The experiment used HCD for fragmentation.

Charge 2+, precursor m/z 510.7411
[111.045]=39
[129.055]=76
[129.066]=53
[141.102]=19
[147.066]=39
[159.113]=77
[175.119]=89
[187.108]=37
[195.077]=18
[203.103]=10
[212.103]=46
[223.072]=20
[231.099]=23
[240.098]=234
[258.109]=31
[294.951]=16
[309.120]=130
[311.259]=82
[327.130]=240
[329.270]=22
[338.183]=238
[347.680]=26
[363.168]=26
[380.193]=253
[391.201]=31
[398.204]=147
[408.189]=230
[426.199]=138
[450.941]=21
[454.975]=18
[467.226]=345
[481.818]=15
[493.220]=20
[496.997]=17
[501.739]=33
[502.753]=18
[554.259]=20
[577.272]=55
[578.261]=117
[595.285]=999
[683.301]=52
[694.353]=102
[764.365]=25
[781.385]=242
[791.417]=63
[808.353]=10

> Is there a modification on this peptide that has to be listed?
Yes. Mods: cyclisation to pyroglutamate on the N-terminus.

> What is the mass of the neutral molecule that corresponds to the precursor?
In daltons, 1019.468, from (m/z − 1.00728) × 2.

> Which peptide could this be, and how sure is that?
[-17.0265]-QQSVQEYR
Assignment confidence: 99%
Other candidates: none

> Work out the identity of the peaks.
159.113 = SV-CO internal; 175.119 = y1; 187.108 = SV internal; 212.103 = a2; 223.072 = b2-NH3; 240.098 = b2; 258.109 = QE internal; 309.120 = b3-H2O; 327.130 = b3; 338.183 = y2; 347.680 = y5(2+); 391.201 = y6(2+); 398.204 = a4; 408.189 = b4-H2O; 426.199 = b4; 467.226 = y3; 501.739 = precursor-H2O(2+); 554.259 = b5; 577.272 = y4-H2O; 578.261 = y4-NH3; 595.285 = y4; 683.301 = b6; 694.353 = y5; 764.365 = y6-NH3; 781.385 = y6